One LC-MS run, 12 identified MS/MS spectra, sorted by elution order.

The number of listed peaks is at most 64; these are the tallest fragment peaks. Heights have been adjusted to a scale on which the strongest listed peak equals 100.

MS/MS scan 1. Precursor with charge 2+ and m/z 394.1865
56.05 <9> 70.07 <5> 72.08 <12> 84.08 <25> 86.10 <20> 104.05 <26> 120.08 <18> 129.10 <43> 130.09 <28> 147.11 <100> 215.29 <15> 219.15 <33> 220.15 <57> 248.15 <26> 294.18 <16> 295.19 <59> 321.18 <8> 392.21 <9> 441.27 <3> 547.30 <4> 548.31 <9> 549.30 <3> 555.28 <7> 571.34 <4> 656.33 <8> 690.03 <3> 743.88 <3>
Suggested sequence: MTYASSK - 99%
Chemical formula: C33H54N8O12S; Backbone bonds with an ion: 5 of 6; Protein match: Cofilin/actin-depolymerizing factor homolog 1 (PFE0165w, Q8I467); Neutral mass: 786.358 Da
What each peak is: 84.08 = imm. K-NH3 | 104.05 = imm. M | 129.10 = y1-H2O | 130.09 = y1-NH3 | 147.11 = y1 | 321.18 = y3 | 392.21 = y4 | 555.28 = y5 | 656.33 = y6

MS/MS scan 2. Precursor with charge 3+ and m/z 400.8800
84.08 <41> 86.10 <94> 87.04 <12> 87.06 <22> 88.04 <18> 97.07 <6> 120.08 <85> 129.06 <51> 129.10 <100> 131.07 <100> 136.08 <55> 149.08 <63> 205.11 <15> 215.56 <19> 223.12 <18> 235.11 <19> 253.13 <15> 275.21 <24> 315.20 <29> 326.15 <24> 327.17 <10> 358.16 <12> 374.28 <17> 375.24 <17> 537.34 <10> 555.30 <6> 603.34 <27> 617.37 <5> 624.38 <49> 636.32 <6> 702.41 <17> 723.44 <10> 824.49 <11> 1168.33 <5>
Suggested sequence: NDFTVSYVKK - 99%
Chemical formula: C55H85N13O17; Backbone bonds with an ion: 6 of 9; Protein match: Peroxiredoxin (PF3D7_1027300, Q8IJD0); Neutral mass: 1199.618 Da
What each peak is: 84.08 = imm. K-NH3 | 87.06 = a1 | 88.04 = imm. D | 120.08 = imm. F | 129.10 = y1-H2O | 136.08 = imm. Y | 275.21 = y2 | 374.28 = y3 | 537.34 = y4 | 624.38 = y5 | 723.44 = y6 | 824.49 = y7

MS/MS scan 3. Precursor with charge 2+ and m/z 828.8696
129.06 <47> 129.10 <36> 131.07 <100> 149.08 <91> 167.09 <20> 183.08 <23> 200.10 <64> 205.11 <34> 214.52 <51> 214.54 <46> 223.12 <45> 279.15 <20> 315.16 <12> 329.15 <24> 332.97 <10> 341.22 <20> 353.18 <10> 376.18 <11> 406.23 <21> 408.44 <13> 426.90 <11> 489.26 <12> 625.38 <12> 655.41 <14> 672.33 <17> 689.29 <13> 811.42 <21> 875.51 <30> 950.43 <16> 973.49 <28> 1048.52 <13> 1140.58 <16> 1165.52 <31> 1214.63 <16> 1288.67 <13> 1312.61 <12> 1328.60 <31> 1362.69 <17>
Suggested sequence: AQEYNTMFHETSAK - 90%
Chemical formula: C71H105N19O25S; Backbone bonds with an ion: 6 of 13; Protein match: Ras-related protein Rab-6 (PF3D7_1144900, Q8IHR8); Neutral mass: 1655.725 Da
What each peak is: 129.10 = y1-H2O | 183.08 = b2-NH3 | 200.10 = b2 | 329.15 = b3 | 406.23 = y4 | 672.33 = y6 | 689.29 = b6-H2O | 950.43 = y8 | 1165.52 = y10 | 1328.60 = y11

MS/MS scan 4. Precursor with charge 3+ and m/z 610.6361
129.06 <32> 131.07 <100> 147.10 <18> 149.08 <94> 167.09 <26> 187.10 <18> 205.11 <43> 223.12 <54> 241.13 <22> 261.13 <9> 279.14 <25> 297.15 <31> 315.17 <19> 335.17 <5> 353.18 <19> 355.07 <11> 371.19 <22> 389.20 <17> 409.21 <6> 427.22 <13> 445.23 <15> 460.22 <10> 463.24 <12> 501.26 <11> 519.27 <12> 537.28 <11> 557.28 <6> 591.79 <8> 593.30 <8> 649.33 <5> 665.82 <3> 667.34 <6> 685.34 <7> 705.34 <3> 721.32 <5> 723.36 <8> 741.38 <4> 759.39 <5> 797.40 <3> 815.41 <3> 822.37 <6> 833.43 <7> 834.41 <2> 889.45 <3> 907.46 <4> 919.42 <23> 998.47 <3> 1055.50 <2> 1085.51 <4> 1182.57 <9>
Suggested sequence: INSSVFPSFQGGPHNNK - 90%
Chemical formula: C81H120N24O25; Backbone bonds with an ion: 6 of 16; Protein match: Serine hydroxymethyltransferase (SHMT, Q8I566); Neutral mass: 1828.886 Da
What each peak is: 297.15 = b3-H2O | 315.17 = b3 | 501.26 = b5 | 591.79 = y11^2 | 723.36 = y7 | 998.47 = y9 | 1085.51 = y10 | 1182.57 = y11

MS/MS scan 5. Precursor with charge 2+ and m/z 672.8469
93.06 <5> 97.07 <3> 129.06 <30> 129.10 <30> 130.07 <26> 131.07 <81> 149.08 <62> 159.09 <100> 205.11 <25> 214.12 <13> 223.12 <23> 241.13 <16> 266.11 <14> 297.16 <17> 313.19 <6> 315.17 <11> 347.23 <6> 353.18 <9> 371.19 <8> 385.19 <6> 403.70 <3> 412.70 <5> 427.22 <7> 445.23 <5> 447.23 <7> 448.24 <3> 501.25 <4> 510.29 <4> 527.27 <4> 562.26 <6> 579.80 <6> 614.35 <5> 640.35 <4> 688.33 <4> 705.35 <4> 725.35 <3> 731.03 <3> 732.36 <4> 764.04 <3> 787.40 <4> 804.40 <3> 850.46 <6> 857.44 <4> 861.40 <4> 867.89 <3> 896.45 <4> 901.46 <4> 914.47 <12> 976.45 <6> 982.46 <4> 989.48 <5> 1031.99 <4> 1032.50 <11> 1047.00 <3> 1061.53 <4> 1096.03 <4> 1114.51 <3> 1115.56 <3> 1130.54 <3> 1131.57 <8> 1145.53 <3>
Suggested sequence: NVVMNFLSAHGR - 90%
Chemical formula: C58H93N19O16S; Backbone bonds with an ion: 5 of 11; Protein match: Signal peptidase complex subunit 2 (SPC25, Q9NFA0); Neutral mass: 1343.679 Da
What each peak is: 214.12 = b2 | 313.19 = b3 | 527.27 = y5 | 640.35 = y6 | 705.35 = b6 | 901.46 = y8 | 1032.50 = y9 | 1131.57 = y10

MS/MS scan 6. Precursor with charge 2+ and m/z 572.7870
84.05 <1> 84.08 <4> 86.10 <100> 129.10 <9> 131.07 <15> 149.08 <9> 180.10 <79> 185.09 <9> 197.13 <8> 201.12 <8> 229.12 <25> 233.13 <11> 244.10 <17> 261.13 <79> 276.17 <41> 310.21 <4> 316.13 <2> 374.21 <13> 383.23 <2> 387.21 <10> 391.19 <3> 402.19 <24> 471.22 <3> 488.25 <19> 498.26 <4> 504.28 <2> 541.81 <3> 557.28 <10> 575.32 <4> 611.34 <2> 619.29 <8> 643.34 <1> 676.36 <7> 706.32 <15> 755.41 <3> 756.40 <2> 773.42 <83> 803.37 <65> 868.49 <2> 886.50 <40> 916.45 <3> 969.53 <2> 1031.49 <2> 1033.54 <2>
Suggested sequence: LDIPSMPESR - 99%
Chemical formula: C48H81N13O17S; Backbone bonds with an ion: 7 of 9; Protein match: Ras-related protein Rab-2 (PF3D7_1231100, Q8I5A9); Neutral mass: 1143.559 Da
What each peak is: 84.05 = imm. E-H2O | 86.10 = imm. L/I | 201.12 = a2 | 229.12 = b2 | 316.13 = int PSM | 391.19 = y3 | 402.19 = y7^2 | 471.22 = y4-NH3 | 488.25 = y4 | 619.29 = y5 | 706.32 = y6 | 803.37 = y7 | 916.45 = y8 | 1031.49 = y9

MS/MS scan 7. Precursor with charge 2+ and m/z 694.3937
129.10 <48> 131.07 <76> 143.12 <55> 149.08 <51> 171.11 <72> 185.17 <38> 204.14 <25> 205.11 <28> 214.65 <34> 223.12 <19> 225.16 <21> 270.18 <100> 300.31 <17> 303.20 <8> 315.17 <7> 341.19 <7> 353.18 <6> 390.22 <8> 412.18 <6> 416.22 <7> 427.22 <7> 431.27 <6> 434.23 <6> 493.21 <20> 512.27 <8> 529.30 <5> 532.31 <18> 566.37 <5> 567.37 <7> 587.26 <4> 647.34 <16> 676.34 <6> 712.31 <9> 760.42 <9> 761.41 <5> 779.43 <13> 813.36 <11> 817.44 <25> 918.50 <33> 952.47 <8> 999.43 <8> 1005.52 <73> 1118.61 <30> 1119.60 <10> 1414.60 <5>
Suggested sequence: GIVISTGLDTQVGK - 99%
Chemical formula: C60H106N16O21; Backbone bonds with an ion: 11 of 13; Protein match: P-type sodium-transporting ATPase4 (ATP4, A0A143ZZK9); Neutral mass: 1386.773 Da
What each peak is: 129.10 = y1-H2O | 143.12 = a2 | 171.11 = b2 | 204.14 = y2 | 270.18 = b3 | 303.20 = y3 | 431.27 = y4 | 532.31 = y5 | 647.34 = y6 | 760.42 = y7 | 817.44 = y8 | 918.50 = y9 | 1005.52 = y10 | 1118.61 = y11

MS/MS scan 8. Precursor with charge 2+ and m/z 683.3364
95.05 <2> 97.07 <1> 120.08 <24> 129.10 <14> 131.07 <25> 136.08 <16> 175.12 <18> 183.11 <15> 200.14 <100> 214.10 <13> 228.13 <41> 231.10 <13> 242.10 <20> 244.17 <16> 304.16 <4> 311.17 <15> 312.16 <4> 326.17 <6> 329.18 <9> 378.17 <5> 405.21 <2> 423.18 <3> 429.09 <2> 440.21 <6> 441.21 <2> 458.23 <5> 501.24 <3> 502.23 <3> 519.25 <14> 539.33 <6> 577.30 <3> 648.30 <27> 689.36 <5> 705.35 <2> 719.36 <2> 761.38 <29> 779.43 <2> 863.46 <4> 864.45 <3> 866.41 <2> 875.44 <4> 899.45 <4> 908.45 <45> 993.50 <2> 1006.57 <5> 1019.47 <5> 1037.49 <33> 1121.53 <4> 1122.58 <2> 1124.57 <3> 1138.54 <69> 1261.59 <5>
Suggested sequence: NLTEFLENTER - 99%
Chemical formula: C58H92N16O22; Backbone bonds with an ion: 9 of 10; Protein match: Merozoite surface protein MSA180 (PF3D7_1014100, Q8IJQ4); Neutral mass: 1364.658 Da
What each peak is: 120.08 = imm. F | 175.12 = y1 | 200.14 = a2 | 228.13 = b2 | 231.10 = int TE | 304.16 = y2 | 311.17 = b3-H2O | 312.16 = b3-NH3 | 329.18 = b3 | 378.17 = int TEF | 405.21 = y3 | 440.21 = b4-H2O | 458.23 = b4 | 501.24 = y4-H2O | 502.23 = y4-NH3 | 519.25 = y4 | 648.30 = y5 | 761.38 = y6 | 908.45 = y7 | 1019.47 = y8-H2O | 1037.49 = y8 | 1138.54 = y9

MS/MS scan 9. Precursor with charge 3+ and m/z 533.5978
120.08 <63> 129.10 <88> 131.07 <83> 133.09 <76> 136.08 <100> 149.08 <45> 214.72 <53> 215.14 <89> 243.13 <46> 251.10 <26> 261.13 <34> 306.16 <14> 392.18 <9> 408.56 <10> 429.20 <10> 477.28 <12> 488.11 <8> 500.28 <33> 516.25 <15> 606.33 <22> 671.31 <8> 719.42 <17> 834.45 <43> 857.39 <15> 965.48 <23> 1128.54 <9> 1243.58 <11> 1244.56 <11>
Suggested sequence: LELDYMDIEAMKK - 99%
Chemical formula: C70H115N15O23S2; Backbone bonds with an ion: 8 of 12; Protein match: 60S ribosomal protein L1, putative (PF3D7_1441200, Q8IL58); Neutral mass: 1597.772 Da
What each peak is: 129.10 = y1-H2O | 136.08 = imm. Y | 215.14 = a2 | 243.13 = b2 | 392.18 = int LDY | 477.28 = y4 | 606.33 = y5 | 719.42 = y6 | 834.45 = y7 | 965.48 = y8 | 1128.54 = y9 | 1243.58 = y10

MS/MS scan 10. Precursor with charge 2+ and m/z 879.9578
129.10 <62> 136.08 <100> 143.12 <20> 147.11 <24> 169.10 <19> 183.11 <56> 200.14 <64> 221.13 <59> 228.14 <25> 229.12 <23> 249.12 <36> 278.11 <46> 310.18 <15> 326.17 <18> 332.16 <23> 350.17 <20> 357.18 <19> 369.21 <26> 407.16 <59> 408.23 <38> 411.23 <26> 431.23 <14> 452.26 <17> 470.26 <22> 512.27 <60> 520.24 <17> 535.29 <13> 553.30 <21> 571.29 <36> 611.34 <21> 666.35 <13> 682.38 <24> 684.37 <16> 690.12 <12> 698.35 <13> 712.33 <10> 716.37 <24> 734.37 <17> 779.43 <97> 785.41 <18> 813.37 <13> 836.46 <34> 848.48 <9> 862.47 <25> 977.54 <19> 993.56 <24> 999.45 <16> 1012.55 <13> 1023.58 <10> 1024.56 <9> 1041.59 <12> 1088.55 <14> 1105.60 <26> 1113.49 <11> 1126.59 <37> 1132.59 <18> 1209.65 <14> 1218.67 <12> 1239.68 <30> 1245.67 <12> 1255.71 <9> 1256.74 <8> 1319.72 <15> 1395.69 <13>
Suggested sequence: YNELLNNLTLYFNK - 99%
Chemical formula: C82H123N19O24; Backbone bonds with an ion: 10 of 13; Protein match: eIF3h C-terminal domain-containing protein (PF3D7_1419700, Q8ILQ3); Neutral mass: 1757.901 Da
What each peak is: 129.10 = y1-H2O | 136.08 = imm. Y | 147.11 = y1 | 278.11 = b2 | 357.18 = int NEL | 407.16 = b3 | 408.23 = y3 | 470.26 = int NELL | 520.24 = b4 | 571.29 = y4 | 611.34 = y10-H2O^2 | 684.37 = y5 | 785.41 = y6 | 1012.55 = y8 | 1126.59 = y9 | 1239.68 = y10
Probably co-isolated: TFTVTEKPEVIDASELTPAVTTYK/3 at m/z 880.79, with 249.12 = b2 | 310.18 = y2 | 350.17 = b3 | 411.23 = y3 | 512.27 = y4 | 682.38 = y6 | 779.43 = y7 | 993.56 = y9 | 1132.59 = b10 | 1245.67 = b11

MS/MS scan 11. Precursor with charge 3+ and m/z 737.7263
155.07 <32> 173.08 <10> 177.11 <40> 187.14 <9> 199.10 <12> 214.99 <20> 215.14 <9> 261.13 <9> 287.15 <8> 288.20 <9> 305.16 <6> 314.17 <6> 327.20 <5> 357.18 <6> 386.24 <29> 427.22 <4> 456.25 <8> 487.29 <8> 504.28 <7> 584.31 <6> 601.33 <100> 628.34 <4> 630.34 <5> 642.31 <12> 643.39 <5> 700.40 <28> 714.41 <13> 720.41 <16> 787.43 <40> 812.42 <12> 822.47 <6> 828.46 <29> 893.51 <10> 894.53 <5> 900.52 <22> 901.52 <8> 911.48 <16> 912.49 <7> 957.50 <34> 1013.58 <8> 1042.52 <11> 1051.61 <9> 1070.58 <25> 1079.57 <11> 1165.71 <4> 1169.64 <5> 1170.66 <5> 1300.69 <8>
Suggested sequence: IAEEAGAIGVMVLENIPSELR - 99%
Chemical formula: C96H163N25O32S; Backbone bonds with an ion: 12 of 20; Protein match: Pyridoxal 5'-phosphate synthase subunit Pdx1 (pdx1, C6KT50); Neutral mass: 2210.157 Da
What each peak is: 288.20 = y2 | 314.17 = b3 | 357.18 = int LEN | 427.22 = int IPSE | 456.25 = int VLEN | 504.28 = y4 | 584.31 = y5-NH3 | 601.33 = y5 | 642.31 = b7 | 714.41 = y6 | 812.42 = b9 | 828.46 = y7 | 911.48 = b10 | 957.50 = y8 | 1042.52 = b11 | 1070.58 = y9 | 1169.64 = y10 | 1300.69 = y11

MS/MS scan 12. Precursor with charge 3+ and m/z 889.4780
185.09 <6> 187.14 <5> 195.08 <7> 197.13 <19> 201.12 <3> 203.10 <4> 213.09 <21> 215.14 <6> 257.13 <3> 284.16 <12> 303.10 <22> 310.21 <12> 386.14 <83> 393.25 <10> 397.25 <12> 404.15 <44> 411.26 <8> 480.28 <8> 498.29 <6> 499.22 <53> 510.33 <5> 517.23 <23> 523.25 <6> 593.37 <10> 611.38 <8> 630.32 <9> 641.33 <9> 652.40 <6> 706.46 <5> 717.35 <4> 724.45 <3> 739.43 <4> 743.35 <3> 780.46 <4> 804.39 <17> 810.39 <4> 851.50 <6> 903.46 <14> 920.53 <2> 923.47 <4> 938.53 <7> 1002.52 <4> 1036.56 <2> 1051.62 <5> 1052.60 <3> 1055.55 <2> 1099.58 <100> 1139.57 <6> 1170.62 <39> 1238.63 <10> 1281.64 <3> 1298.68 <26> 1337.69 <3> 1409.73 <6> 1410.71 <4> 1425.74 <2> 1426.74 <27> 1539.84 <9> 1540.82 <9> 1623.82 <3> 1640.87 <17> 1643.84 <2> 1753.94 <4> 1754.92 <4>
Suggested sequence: [+42.0106]-METIISPVITLQQAPVVYTTTYR - 99%
Chemical formula: C121H196N28O37S; Backbone bonds with an ion: 15 of 22; Protein match: Uncharacterized protein (PF3D7_1312500, C0H5B0); Neutral mass: 2665.412 Da
What each peak is: 185.09 = int SP | 187.14 = int TI-CO | 197.13 = int PV | 201.12 = int IS | 203.10 = int TT | 215.14 = int TI | 257.13 = int QQ | 284.16 = int SPV | 303.10 = b2 | 310.21 = int PVI | 386.14 = b3-H2O | 397.25 = int ISPV | 404.15 = b3 | 411.26 = int IISP | 499.22 = b4-H2O | 517.23 = b4 | 523.25 = y4-NH3 | 630.32 = b5 | 641.33 = y5 | 652.40 = int PVITLQ | 717.35 = b6 | 804.39 = y6 | 903.46 = y7 | 1002.52 = y8 | 1099.58 = y9 | 1170.62 = y10 | 1281.64 = y11-NH3 | 1298.68 = y11 | 1426.74 = y12 | 1640.87 = y14 | 1753.94 = y15

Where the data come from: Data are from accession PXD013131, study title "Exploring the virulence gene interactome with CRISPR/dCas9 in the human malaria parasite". The sample is from Plasmodium falciparum 3D7. The study identifies proteins associated with var virulence gene regulatory elements in Plasmodium falciparum by targeting a tagged, catalytically inactive Cas9 to var promoters or introns, cross-linking, and immunoprecipitating chromatin for label-free proteomics. A non-targeted dCas9 strain served as background control, with replicate immunoprecipitations per strain. Recorded for this sample: strain: 3D7. Enzyme used for proteolysis: trypsin. How were the spectra acquired? On Q Exactive HF-X, using HCD.